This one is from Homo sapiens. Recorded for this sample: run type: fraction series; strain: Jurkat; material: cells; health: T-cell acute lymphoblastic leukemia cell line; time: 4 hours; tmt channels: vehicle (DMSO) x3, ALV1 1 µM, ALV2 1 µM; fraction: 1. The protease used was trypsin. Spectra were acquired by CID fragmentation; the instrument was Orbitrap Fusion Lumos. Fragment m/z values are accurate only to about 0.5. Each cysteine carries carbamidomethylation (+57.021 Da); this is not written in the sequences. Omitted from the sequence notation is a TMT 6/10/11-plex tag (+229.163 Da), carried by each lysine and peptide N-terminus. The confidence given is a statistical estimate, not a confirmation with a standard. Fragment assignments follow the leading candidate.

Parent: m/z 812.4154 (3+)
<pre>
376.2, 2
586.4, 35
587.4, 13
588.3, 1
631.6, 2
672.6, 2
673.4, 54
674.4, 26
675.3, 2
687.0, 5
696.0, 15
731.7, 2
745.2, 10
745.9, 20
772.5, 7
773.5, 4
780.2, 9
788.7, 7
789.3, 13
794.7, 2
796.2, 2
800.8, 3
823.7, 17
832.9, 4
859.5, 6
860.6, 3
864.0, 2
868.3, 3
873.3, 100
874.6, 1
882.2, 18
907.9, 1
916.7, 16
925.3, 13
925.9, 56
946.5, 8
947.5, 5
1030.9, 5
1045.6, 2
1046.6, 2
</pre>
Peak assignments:
  376.2 y1
  586.4 y3
  673.4 y4
  772.5 y5
  859.5 y6
  946.5 y7
  745.2 b12 2+
  789.3 b13 2+
  882.2 b15 2+
  925.3 b16 2+
  1030.9 b18 2+
  696.0 y11 2+ or b11 2+
  873.3 b15-H2O 2+ or b15-NH3 2+
  916.7 b16-H2O 2+ or b16-NH3 2+
  587.4 y3 isotope
  674.4 y4 isotope
  773.5 y5 isotope
  860.6 y6 isotope
  947.5 y7 isotope
Candidate sequences: {"NHSDSSTSESEVSSVSPLK": "99%"}
Modifications: only the fixed ones
Monoisotopic mass: 2434.2229 Da
Error: +0.6 ppm
Share of listed intensity explained: 71%
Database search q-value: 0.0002
Species: Homo sapiens
Order not shown by the fragments: N1-V12, P17-L18